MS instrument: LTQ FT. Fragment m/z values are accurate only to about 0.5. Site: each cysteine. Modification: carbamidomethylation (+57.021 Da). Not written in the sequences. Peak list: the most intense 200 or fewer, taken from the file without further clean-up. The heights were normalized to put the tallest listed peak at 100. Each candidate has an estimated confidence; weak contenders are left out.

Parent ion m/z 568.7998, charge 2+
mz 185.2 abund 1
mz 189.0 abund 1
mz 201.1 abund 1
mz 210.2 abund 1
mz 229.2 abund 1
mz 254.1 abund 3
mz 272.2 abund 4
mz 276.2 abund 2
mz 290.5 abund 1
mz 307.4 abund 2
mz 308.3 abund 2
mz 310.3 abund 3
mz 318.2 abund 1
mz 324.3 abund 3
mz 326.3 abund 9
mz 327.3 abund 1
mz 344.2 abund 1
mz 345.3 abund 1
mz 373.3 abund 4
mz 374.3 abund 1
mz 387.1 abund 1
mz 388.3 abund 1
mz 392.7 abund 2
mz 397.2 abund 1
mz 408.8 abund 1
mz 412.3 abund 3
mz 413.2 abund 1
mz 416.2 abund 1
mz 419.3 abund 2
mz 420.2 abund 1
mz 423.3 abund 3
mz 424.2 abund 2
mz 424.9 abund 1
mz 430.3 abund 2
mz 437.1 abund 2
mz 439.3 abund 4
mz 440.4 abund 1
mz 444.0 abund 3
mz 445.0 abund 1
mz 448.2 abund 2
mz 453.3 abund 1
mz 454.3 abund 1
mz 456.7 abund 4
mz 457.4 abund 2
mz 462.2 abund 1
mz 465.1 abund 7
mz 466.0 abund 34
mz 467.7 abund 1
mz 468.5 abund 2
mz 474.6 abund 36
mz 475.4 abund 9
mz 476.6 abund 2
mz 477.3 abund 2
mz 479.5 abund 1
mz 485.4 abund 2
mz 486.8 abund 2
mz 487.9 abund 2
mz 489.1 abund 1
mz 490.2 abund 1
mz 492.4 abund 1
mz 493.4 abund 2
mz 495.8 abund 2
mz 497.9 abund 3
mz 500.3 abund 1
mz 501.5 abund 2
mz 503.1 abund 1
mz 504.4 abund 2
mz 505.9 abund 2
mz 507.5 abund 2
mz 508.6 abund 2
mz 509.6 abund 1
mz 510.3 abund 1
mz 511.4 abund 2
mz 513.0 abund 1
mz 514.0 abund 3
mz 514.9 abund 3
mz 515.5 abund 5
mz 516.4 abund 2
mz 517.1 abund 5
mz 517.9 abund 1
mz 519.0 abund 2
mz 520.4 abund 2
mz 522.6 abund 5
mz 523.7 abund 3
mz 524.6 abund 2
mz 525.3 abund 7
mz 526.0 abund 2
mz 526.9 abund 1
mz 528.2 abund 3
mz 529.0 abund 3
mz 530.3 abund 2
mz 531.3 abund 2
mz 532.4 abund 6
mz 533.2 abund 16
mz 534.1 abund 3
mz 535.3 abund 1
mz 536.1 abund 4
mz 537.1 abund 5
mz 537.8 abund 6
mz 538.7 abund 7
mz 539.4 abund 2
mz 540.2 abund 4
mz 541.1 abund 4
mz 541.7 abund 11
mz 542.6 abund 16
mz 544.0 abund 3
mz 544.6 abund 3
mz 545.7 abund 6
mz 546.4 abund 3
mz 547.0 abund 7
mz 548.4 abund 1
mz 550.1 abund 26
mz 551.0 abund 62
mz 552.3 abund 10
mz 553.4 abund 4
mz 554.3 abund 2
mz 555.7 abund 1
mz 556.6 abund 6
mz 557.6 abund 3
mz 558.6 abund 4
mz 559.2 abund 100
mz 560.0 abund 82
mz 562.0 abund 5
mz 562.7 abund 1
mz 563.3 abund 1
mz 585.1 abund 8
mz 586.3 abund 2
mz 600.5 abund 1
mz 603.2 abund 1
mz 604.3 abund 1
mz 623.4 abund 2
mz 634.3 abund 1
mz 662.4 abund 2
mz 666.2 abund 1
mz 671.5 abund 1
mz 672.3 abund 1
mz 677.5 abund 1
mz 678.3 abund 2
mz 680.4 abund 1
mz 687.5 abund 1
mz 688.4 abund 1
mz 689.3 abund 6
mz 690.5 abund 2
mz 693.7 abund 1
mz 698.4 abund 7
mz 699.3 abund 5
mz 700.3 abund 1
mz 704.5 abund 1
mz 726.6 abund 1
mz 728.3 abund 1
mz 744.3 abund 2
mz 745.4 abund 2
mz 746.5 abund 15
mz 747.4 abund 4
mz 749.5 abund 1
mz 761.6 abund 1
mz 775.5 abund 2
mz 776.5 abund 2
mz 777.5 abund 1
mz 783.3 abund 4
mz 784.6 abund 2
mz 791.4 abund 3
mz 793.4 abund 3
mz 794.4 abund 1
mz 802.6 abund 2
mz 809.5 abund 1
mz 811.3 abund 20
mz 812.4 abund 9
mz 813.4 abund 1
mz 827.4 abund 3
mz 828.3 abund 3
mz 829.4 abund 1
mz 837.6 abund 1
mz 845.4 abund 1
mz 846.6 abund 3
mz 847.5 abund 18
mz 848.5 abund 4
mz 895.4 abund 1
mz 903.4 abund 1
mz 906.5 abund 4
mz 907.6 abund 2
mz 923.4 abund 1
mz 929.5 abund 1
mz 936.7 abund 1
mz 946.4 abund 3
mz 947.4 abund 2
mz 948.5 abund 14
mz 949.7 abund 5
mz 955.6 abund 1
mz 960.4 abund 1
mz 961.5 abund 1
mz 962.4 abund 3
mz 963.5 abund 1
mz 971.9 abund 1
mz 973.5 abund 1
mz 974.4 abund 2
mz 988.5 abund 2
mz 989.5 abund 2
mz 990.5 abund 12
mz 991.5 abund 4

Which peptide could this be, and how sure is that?
#1 STTTGHLIYK(ox) [firm, 99%]

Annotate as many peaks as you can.
326.3 (y2); 439.3 (y3); 552.3 (y4); 689.3 (y5); 746.5 (y6); 847.5 (y7); 948.5 (y8); 474.6 (y8²⁺); 585.1 (b6); 698.4 (b7); 811.3 (b8); 466.0 (y8-H2O²⁺); 272.2 (b3-H2O); 373.3 (b4-H2O); 793.4 (b8-H2O); 374.3 (b4-H2O M+1); 440.4 (y3 M+1); 553.4 (y4 M+1); 586.3 (b6 M+1); 690.5 (y5 M+1); 747.4 (y6 M+1); 794.4 (b8-H2O M+1); 812.4 (b8 M+1); 848.5 (y7 M+1); 949.7 (y8 M+1)

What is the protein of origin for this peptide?
Elongation factor 1-alpha 1 (EEF1A1, P68104), residues 21 to 30 (not unique: other genes encoding it, 2).

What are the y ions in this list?
y2, y3, y4, y5, y6, y7 and y8.